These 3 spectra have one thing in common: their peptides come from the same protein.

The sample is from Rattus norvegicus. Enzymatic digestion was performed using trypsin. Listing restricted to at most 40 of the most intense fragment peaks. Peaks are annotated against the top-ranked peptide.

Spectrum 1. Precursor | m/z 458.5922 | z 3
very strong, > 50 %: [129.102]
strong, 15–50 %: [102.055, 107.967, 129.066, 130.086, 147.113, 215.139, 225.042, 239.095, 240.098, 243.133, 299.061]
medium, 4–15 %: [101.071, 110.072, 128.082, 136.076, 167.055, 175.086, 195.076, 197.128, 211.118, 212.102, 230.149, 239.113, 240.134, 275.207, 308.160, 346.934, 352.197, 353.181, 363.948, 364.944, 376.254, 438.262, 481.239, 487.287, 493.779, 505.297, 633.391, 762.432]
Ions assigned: 101.071 -> a1, 102.055 -> imm E, 129.102 -> y1-H2O, 130.086 -> y1-NH3, 147.113 -> y1, 239.113 -> b2-H2O, 240.098 -> b2-NH3, 275.207 -> y2, 352.197 -> b3-H2O, 353.181 -> b3-NH3, 376.254 -> y3, 438.262 -> y7²⁺, 481.239 -> b4-H2O, 487.287 -> y4-H2O, 493.779 -> y8-H2O²⁺, 505.297 -> y4, 633.391 -> y5, 762.432 -> y6
Interpretation: QQLELEKETKK, 99%

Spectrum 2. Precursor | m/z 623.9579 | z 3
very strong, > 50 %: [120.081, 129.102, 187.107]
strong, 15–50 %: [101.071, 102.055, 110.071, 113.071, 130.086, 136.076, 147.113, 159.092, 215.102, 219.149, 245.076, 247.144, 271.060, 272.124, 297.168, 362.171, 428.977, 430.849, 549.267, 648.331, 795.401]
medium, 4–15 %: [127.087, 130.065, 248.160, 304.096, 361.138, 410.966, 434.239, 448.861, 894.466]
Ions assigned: 102.055 -> imm E, 120.081 -> imm F, 129.102 -> y1-H2O, 130.086 -> y1-NH3, 147.113 -> y1, 159.092 -> imm W, 187.107 -> a2, 215.102 -> b2, 219.149 -> int(VF-CO), 245.076 -> int(DE), 247.144 -> int(VF), 248.160 -> y2, 272.124 -> b3, 304.096 -> int(GMD), 362.171 -> int(FVD), 434.239 -> y3, 549.267 -> y4, 648.331 -> y5, 795.401 -> y6, 894.466 -> y7
Interpretation: DVGMDESEIVFVDWTK, 99%

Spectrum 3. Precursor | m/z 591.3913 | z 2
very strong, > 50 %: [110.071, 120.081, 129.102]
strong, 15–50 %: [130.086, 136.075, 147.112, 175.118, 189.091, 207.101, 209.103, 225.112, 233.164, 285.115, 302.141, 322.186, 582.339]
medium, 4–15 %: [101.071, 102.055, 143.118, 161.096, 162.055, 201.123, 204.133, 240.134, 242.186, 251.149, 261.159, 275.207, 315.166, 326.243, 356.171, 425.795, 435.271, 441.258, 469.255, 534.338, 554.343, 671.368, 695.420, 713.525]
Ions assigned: 110.071 -> imm H, 120.081 -> imm F, 129.102 -> y1-H2O, 130.086 -> y1-NH3, 147.112 -> y1, 209.103 -> int(AH), 233.164 -> a2, 242.186 -> int(LK), 251.149 -> int(HL), 261.159 -> b2, 275.207 -> y2, 322.186 -> int(AHL), 326.243 -> int(LIV), 356.171 -> int(FAH), 425.795 -> y7²⁺, 435.271 -> int(AHLI), 441.258 -> a4, 469.255 -> b4, 554.343 -> a5, 582.339 -> b5, 695.420 -> b6, 713.525 -> y6
Interpretation: IFAHLIVLKK, 99%

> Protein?
Alpha-1-acid glycoprotein (Orm1, P02764).

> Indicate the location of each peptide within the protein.
IFAHLIVLKK (116-125), DVGMDESEIVFVDWTK (165-180), QQLELEKETKK (189-199).

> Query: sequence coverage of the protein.
Coverage: 37 of 205 residues, 18%.